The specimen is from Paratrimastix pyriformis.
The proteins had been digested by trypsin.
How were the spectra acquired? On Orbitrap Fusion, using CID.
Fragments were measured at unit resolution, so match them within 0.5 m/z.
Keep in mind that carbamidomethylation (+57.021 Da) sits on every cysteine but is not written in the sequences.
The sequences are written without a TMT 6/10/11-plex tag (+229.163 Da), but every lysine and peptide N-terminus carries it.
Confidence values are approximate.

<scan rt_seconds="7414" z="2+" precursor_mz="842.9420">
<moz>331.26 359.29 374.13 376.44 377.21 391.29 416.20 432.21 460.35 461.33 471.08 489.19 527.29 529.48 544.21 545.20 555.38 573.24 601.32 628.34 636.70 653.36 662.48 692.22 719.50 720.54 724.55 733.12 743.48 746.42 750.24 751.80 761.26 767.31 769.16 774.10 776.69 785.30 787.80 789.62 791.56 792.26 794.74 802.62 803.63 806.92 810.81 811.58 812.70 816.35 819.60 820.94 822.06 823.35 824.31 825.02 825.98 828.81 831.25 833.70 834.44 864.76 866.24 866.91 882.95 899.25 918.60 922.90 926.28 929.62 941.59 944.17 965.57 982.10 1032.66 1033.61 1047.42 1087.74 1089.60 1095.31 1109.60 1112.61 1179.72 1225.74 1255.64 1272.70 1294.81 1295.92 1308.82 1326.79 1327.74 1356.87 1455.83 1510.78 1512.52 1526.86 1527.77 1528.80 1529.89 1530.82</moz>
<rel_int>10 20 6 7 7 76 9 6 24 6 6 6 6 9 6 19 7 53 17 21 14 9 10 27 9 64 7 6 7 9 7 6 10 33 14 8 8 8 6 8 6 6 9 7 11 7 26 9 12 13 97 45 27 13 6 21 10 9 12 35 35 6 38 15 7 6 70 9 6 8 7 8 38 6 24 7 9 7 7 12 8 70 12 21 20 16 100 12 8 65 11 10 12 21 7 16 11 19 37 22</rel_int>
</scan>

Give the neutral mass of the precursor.
1683.869 Da. Working: subtract the proton mass 1.00728 from the m/z, then multiply by 2.

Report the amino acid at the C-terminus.
Arginine [R].

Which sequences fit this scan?
#1 ETLFVVNFDSER (99%)

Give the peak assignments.
a1	331.26
b1	359.29
y3	391.29
a2	432.21
b2	460.35
b2 13C	461.33
y4-NH3	489.19
b3-H2O	555.38
b3	573.24
y5	653.36
b4	720.54
y6	767.31
a5	791.56
b5	819.60
prec-H2O 2+	833.70
b6	918.60
y8	965.57
b7	1032.66
b7 13C	1033.61
y9	1112.61
b8	1179.72
y10	1225.74
b9	1294.81
b9 13C	1295.92
y11-H2O	1308.82
y11	1326.79
y11 13C	1327.74
b11	1510.78

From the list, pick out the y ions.
y3, y5, y6, y8, y9, y10 and y11.

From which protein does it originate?
RNA recognition motif domain (PAPYR_1198, A0ABQ8UXD5), residues 99 to 110.

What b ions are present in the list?
b1, b2, b3, b4, b5, b6, b7, b8, b9 and b11.